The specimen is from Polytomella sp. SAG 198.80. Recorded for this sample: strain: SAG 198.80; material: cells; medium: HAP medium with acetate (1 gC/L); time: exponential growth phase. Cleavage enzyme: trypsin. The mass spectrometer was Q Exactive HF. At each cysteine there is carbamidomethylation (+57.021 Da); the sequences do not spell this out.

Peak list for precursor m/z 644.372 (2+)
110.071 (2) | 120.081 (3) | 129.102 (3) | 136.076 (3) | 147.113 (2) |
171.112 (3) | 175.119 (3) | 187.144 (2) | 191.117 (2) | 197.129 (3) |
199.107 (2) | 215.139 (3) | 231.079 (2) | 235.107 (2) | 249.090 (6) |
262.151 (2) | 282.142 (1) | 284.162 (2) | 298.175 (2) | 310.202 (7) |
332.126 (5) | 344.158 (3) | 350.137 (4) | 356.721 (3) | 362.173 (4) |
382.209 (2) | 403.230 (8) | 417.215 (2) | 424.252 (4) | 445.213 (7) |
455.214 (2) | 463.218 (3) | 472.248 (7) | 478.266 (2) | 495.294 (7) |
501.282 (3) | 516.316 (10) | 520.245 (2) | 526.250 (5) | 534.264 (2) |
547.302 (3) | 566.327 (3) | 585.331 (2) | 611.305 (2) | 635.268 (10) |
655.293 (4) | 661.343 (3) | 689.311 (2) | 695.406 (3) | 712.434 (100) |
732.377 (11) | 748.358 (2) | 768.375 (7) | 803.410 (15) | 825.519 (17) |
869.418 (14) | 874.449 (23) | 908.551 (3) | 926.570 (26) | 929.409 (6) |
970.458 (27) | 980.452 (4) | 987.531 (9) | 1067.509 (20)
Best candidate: ITM(ox)TLPVINAAK - high, 99%
PTMs: oxidation on M3; Formula: C57H102N14O17S; Share of listed intensity explained: 51%; Order not fixed by the main ion series: I1-T2, P6-V7, N9-A11
Annotated peaks:
110.071 (2) [?] | 120.081 (3) [?] | 129.102 (3) [y1-H2O] | 136.076 (3) [?] | 147.113 (2) [y1] |
171.112 (3) [?] | 175.119 (3) [?] | 187.144 (2) [a2] | 191.117 (2) [?] | 197.129 (3) [b2-H2O] |
199.107 (2) [?] | 215.139 (3) [b2] | 231.079 (2) [int. TM(ox)-H2O] | 235.107 (2) [?] | 249.090 (6) [int. TM(ox)] |
262.151 (2) [?] | 282.142 (1) [?] | 284.162 (2) [?] | 298.175 (2) [b3-CH4SO] | 310.202 (7) [?] |
332.126 (5) [int. TM(ox)T-H2O] | 344.158 (3) [?] | 350.137 (4) [int. TM(ox)T] | 356.721 (3) [y7 2+] | 362.173 (4) [b3] |
382.209 (2) [?] | 403.230 (8) [y4] | 417.215 (2) [?] | 424.252 (4) [int. PVIN] | 445.213 (7) [b4-H2O] |
455.214 (2) [?] | 463.218 (3) [b4] | 472.248 (7) [?] | 478.266 (2) [?] | 495.294 (7) [int. PVINA] |
501.282 (3) [?] | 516.316 (10) [y5] | 520.245 (2) [?] | 526.250 (5) [?] | 534.264 (2) [?] |
547.302 (3) [?] | 566.327 (3) [int. PVINAA] | 585.331 (2) [?] | 611.305 (2) [?] | 635.268 (10) [?] |
655.293 (4) [?] | 661.343 (3) [?] | 689.311 (2) [?] | 695.406 (3) [y7-NH3] | 712.434 (100) [y7] |
732.377 (11) [?] | 748.358 (2) [?] | 768.375 (7) [?] | 803.410 (15) [?] | 825.519 (17) [y8] |
869.418 (14) [?] | 874.449 (23) [?] | 908.551 (3) [y9-H2O] | 926.570 (26) [y9] | 929.409 (6) [?] |
970.458 (27) [?] | 980.452 (4) [?] | 987.531 (9) [?] | 1067.509 (20) [?]